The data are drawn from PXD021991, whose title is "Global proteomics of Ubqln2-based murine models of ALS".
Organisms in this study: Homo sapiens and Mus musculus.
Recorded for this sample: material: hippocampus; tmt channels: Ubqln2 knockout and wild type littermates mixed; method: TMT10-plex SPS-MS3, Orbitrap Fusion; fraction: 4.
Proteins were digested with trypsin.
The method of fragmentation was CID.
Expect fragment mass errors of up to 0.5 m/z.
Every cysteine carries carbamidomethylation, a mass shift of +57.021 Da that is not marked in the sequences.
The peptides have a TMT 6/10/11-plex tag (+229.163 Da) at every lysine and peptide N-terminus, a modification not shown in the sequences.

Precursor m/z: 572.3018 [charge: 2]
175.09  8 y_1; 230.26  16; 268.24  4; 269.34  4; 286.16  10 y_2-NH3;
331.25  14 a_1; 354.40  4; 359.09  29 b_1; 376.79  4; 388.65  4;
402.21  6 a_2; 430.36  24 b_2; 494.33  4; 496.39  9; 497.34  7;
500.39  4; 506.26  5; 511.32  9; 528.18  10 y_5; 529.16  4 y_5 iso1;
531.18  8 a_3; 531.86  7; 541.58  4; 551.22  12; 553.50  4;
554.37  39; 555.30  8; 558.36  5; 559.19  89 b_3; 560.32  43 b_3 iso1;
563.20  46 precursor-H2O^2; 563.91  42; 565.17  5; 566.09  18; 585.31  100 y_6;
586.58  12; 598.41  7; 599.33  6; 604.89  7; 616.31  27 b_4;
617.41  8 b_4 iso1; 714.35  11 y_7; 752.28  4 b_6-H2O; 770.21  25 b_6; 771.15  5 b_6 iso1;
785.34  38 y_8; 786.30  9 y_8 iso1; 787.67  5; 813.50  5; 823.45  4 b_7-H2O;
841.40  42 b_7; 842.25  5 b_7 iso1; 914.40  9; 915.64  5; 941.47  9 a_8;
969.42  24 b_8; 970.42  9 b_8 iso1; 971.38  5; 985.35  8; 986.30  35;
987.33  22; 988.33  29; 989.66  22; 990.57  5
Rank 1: EAEGPGAQR
Reliability: high
Modifications: only the fixed ones | Calculated monoisotopic mass: 1142.5883 Da | Intensity explained: 60% | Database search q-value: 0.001 | Protein match: KIF-binding protein (Kifbp, Q6ZPU9) | Protein positions: 78-86 | Taxon: Mus musculus | Observed mass: 1142.589 Da | Stretches of unproven order: P5-G6